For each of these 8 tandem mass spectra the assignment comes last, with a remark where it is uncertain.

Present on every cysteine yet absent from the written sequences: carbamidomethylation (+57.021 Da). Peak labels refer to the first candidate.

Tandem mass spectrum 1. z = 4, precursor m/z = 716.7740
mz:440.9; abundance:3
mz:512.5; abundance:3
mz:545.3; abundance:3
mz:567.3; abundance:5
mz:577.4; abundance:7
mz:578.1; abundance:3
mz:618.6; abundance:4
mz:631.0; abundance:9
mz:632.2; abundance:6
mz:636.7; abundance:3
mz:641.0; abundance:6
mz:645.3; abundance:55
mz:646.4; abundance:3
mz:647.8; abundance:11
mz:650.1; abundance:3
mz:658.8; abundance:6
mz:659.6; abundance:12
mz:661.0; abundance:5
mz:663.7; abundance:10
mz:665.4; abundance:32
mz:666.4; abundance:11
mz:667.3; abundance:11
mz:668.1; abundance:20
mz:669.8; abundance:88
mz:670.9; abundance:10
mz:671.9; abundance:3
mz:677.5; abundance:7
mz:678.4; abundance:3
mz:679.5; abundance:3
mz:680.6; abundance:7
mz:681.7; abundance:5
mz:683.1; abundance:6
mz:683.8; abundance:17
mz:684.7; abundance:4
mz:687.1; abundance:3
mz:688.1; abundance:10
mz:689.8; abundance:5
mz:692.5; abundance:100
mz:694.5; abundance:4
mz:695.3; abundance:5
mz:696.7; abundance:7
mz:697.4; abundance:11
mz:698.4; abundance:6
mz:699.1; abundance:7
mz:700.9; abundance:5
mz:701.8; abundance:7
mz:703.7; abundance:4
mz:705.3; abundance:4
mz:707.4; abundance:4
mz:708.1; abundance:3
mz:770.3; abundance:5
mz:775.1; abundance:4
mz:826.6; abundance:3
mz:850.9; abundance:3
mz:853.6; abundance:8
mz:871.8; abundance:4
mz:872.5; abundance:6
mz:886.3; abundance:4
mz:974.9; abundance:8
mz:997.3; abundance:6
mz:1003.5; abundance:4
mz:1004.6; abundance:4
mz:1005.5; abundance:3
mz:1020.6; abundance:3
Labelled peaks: 567.3 is b5; 645.3 is b10++; 647.8 is y15-H3PO4+++; 659.6 is y10++; 692.5 is parent-H3PO4++++
Candidates:
1) AHNEDVCS[+79.9663]ES[+79.9663]EEEVIKDEEYHR (prob. 80%)
2) AHNEDVCS[+79.9663]ESEEEVIKDEEY[+79.9663]HR (prob. 5%)
Neutral mass: 2863.067 Da

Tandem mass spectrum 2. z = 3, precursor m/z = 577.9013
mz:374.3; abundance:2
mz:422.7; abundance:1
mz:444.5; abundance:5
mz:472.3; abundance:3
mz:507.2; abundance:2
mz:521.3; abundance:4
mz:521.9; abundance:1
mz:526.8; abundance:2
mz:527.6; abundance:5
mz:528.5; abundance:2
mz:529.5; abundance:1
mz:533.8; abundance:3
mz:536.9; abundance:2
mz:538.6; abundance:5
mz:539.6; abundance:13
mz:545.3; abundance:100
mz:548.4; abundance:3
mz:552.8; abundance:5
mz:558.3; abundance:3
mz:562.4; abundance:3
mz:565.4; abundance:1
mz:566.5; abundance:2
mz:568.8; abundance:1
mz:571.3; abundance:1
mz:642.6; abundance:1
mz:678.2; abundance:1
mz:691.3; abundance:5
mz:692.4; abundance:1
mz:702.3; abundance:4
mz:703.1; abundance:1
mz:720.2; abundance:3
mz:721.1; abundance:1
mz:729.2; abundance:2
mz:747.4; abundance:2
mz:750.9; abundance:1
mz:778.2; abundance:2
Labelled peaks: 444.5 is y8++; 472.3 is b9-H3PO4++; 521.3 is b9++; 545.3 is parent-H3PO4+++; 562.4 is y5; 691.3 is y6; 692.4 is y6 isotope
Candidates:
1) HHGSQMS[+79.9663]PVENSEGR (prob. 95%)
2) HHGS[+79.9663]QMSPVENSEGR (prob. 5%)
PTMs: phosphorylation on S7
Molecular formula: C65H103N24O28PS
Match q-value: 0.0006
Neutral mass: 1730.682 Da

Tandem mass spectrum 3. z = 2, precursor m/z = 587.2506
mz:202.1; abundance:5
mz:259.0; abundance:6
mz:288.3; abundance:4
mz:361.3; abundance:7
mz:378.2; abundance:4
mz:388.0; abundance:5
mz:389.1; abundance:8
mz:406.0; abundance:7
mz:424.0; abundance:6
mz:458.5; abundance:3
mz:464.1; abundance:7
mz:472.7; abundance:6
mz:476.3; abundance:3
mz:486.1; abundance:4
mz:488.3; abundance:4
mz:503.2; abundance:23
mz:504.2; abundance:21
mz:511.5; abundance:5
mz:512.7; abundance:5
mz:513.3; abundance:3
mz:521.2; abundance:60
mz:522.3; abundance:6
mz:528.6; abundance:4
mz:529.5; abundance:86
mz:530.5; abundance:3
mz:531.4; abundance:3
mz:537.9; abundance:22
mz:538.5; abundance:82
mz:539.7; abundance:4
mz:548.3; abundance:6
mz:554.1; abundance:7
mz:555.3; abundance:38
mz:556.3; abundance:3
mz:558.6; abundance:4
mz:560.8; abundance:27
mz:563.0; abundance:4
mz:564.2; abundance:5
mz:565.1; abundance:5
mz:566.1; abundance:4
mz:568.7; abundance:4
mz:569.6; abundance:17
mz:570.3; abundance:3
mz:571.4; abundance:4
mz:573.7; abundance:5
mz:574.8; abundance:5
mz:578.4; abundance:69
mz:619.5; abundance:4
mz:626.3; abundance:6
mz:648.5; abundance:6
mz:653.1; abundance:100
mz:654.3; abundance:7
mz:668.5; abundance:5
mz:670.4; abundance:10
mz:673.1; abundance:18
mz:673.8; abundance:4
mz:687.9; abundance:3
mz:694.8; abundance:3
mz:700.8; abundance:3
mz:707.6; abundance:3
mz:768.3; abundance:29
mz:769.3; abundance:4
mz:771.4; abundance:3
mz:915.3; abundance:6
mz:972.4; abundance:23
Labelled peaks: 202.1 is b2; 259.0 is b3; 378.2 is a4; 503.2 is b5-H2O; 521.2 is b5; 522.3 is b5 isotope; 538.5 is parent-H3PO4++; 555.3 is y5-H3PO4; 578.4 is parent-H2O++; 653.1 is y5; 654.3 is y5 isotope; 670.4 is y6-H3PO4; 768.3 is y6; 769.3 is y6 isotope; 915.3 is y7; 972.4 is y8
Candidates:
1) SNGFDPS[+79.9663]TRL (prob. 60%)
2) SNGFDPST[+79.9663]RL (prob. 40%)
Neutral mass: 1172.487 Da

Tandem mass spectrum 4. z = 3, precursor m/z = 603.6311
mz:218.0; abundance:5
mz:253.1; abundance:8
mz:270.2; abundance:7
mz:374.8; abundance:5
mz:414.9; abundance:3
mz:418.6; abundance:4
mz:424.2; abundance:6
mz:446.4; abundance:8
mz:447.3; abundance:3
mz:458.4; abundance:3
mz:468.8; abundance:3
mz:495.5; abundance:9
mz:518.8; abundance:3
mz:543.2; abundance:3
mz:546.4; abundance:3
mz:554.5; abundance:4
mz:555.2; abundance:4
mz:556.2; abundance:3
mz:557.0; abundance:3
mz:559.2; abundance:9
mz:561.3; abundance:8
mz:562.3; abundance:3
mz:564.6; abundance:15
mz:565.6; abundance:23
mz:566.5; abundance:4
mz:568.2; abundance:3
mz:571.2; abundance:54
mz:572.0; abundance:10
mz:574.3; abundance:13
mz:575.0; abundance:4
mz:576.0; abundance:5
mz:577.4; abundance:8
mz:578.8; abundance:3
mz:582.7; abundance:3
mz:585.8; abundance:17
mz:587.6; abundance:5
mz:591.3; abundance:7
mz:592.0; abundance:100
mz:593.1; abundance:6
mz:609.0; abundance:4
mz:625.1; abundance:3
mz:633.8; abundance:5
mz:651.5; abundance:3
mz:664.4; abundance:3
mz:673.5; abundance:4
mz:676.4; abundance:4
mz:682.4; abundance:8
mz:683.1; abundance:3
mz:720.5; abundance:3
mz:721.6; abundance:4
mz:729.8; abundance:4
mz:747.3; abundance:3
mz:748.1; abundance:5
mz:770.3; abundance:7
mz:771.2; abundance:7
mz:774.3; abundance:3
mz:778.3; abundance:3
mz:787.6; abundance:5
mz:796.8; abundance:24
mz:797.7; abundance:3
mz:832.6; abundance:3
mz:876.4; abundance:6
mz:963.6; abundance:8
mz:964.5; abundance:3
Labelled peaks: 253.1 is b2-NH3; 270.2 is b2; 374.8 is b7-H3PO4++; 446.4 is y4; 447.3 is y4 isotope; 495.5 is b4; 559.2 is b10-NH3++; 561.3 is y5; 562.3 is y5 isotope; 565.6 is y11-H2O++; 571.2 is parent-H3PO4+++; 574.3 is y11++; 576.0 is b11-H3PO4++; 676.4 is y6; 796.8 is b14++; 876.4 is y8; 963.6 is y9; 964.5 is y9 isotope
Candidates:
1) LRPKS[+79.9663]PSSSLDDVEAK (prob. 95%)
PTMs: phosphorylation on S5
Molecular formula: C73H126N21O30P
Neutral mass: 1807.871 Da

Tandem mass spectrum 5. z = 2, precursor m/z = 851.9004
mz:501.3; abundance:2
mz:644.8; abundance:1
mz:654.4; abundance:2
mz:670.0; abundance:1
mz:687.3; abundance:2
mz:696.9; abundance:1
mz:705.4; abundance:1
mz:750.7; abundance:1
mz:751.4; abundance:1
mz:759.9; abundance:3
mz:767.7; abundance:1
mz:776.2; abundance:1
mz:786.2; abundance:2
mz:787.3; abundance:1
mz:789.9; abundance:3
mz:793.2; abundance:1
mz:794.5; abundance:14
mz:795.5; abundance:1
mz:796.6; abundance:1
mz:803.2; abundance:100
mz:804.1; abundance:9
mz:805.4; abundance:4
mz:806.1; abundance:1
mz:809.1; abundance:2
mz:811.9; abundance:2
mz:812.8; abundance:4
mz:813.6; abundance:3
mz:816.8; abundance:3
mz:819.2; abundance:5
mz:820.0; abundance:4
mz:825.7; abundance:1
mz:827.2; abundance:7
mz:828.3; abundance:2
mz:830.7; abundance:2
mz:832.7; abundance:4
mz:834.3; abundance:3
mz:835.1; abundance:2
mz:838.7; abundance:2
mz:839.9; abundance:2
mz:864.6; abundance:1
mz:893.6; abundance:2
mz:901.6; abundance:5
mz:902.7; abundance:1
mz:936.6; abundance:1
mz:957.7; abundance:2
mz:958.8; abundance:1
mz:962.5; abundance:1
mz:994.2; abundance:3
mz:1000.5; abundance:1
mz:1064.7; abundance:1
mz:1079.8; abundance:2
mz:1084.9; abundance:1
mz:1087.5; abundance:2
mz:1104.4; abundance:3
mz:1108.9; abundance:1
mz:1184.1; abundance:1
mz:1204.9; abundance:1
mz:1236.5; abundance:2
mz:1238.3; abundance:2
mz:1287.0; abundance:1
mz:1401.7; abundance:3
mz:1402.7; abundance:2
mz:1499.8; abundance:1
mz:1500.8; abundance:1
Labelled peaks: 501.3 is y5-H3PO4; 794.5 is y13++; 803.2 is parent-H3PO4++; 901.6 is y8-H3PO4; 902.7 is y8-H3PO4 isotope; 1104.4 is b9; 1401.7 is b12-H3PO4; 1402.7 is b12-H3PO4 isotope
Candidates:
1) NALNQYPRFS[+79.9663]LDGK (prob. 99%)
PTMs: phosphorylation on S10
Molecular formula: C72H112N21O25P
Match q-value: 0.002
Neutral mass: 1701.786 Da

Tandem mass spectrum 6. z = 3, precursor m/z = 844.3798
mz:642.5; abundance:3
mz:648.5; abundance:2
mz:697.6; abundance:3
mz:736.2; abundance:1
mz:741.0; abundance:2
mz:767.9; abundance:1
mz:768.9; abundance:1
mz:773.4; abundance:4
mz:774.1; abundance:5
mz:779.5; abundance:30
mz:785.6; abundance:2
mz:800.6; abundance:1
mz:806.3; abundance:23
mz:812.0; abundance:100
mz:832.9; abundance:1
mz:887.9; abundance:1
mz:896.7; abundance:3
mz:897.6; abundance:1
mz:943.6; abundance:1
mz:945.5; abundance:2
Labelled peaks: 642.5 is y6; 648.5 is y12-H3PO4++; 697.6 is y12++; 806.3 is y21+++; 812.0 is parent-H3PO4+++; 896.7 is b16-H3PO4++
Candidates:
1) DLS[+79.9663]RGEATLDRS[+79.9663]QGQDLGPVTR (prob. 45%)
2) DLSRGEAT[+79.9663]LDRS[+79.9663]QGQDLGPVTR (prob. 5%)
Neutral mass: 2530.118 Da

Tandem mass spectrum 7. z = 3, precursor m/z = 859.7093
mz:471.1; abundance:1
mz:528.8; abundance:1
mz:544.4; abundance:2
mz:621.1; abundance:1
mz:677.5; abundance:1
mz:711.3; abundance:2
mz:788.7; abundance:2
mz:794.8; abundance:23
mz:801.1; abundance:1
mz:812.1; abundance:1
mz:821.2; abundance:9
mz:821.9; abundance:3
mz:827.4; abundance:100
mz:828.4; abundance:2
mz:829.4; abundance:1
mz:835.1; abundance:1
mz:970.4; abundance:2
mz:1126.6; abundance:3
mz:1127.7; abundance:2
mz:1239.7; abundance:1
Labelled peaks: 544.4 is y5; 821.9 is y21+++; 827.4 is parent-H3PO4+++; 1126.6 is b10; 1127.7 is b10 isotope; 1239.7 is b11
Candidates:
1) ILTRDEELGVIS[+79.9663]DDDDS[+79.9663]PSGKR (prob. 85%)
2) ILTRDEELGVIS[+79.9663]DDDDSPS[+79.9663]GKR (prob. 5%)
PTMs: phosphorylation on S12 and phosphorylation on S17
Molecular formula: C99H167N29O47P2
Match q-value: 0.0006
Neutral mass: 2576.106 Da

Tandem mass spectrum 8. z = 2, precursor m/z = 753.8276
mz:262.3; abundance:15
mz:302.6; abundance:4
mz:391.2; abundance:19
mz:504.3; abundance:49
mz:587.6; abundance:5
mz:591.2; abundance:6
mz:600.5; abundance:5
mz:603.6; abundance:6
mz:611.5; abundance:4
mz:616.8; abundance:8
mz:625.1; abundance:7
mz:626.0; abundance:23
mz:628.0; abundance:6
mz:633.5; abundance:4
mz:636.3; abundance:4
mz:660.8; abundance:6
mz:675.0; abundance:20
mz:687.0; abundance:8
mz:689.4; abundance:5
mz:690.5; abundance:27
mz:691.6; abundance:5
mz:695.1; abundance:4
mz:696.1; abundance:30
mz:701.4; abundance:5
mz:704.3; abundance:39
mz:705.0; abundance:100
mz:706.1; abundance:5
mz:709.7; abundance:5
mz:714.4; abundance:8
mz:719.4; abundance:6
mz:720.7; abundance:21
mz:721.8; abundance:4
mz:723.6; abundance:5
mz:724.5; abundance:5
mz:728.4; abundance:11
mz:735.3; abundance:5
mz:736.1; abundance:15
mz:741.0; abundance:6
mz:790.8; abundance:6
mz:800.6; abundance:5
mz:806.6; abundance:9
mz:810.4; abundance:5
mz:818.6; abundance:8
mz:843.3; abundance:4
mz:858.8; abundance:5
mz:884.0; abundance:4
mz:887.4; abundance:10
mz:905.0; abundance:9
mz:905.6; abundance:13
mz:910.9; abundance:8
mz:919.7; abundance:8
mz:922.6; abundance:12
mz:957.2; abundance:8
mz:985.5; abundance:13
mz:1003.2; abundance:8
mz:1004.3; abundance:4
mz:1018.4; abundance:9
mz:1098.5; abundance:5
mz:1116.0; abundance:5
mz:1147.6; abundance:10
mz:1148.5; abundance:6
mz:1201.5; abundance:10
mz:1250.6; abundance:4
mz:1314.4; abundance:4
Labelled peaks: 262.3 is y2; 391.2 is y3; 504.3 is y4; 591.2 is b6-H3PO4; 603.6 is y5; 626.0 is y11-H3PO4++; 675.0 is y11++; 689.4 is b6; 690.5 is y6; 691.6 is y6 isotope; 705.0 is parent-H3PO4++; 719.4 is b7-H3PO4; 806.6 is b8-H3PO4; 818.6 is y7; 887.4 is b8-NH3; 905.6 is b9-H3PO4; 919.7 is y8; 985.5 is b9-H2O; 1018.4 is b10-H3PO4; 1098.5 is b10-H2O; 1147.6 is b11-H3PO4; 1148.5 is b11-H3PO4 isotope; 1201.5 is y10; 1250.6 is y11-H3PO4
Candidates:
1) SAFS[+79.9663]DTQSVLESR (prob. 90%)
2) SAFSDT[+79.9663]QSVLESR (prob. 10%)
PTMs: phosphorylation on S4
Molecular formula: C59H96N17O27P
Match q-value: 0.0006
Neutral mass: 1505.641 Da

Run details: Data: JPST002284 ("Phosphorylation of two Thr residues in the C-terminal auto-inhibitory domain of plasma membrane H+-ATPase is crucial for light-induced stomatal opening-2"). The sample is from Arabidopsis thaliana. The digesting enzyme was trypsin. The measurements were made on LTQ Orbitrap. Low-resolution MS/MS; allow 0.5 m/z on fragment masses.